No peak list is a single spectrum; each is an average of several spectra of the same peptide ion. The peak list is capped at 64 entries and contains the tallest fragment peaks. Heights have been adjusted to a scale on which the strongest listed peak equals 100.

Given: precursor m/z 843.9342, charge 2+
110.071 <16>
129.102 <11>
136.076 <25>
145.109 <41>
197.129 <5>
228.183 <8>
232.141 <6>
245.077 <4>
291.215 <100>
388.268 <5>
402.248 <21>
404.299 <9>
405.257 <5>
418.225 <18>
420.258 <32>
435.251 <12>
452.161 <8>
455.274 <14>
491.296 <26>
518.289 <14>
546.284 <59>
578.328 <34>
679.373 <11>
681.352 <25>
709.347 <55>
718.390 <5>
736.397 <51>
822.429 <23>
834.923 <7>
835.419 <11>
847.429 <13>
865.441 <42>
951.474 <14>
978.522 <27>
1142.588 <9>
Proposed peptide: [+144.1021]-LC[+57.0215]QYIEGTSAEK[+144.1021]
Probability correct: 0.99
PTMs: an iTRAQ 4-plex tag on the N-terminus, carbamidomethylation on C2 and an iTRAQ 4-plex tag on K12
Chemical formula: C67[13C]6H119N17[15N]2O24S
Calculated mass: 1685.8538 Da
Intensity explained: 86%
Fragment matches:
110.071 <16> unassigned
129.102 <11> unassigned
136.076 <25> imm(Y)
145.109 <41> cleaved tag
197.129 <5> unassigned
228.183 <8> unassigned
232.141 <6> unassigned
245.077 <4> unassigned
291.215 <100> y1
388.268 <5> unassigned
402.248 <21> y2-H2O
404.299 <9> unassigned
405.257 <5> unassigned
418.225 <18> b2
420.258 <32> y2
435.251 <12> unassigned
452.161 <8> int(C[+57.0215]QY)
455.274 <14> unassigned
491.296 <26> y3
518.289 <14> a3
546.284 <59> b3
578.328 <34> y4
679.373 <11> y5
681.352 <25> a4
709.347 <55> b4
718.390 <5> y6-H2O
736.397 <51> y6
822.429 <23> b5
834.923 <7> precursor-H2O^2
835.419 <11> precursor-NH3^2
847.429 <13> y7-H2O
865.441 <42> y7
951.474 <14> b6
978.522 <27> y8
1142.588 <9> unassigned

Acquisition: Taxonomy: Plasmodium falciparum. These are HCD spectra.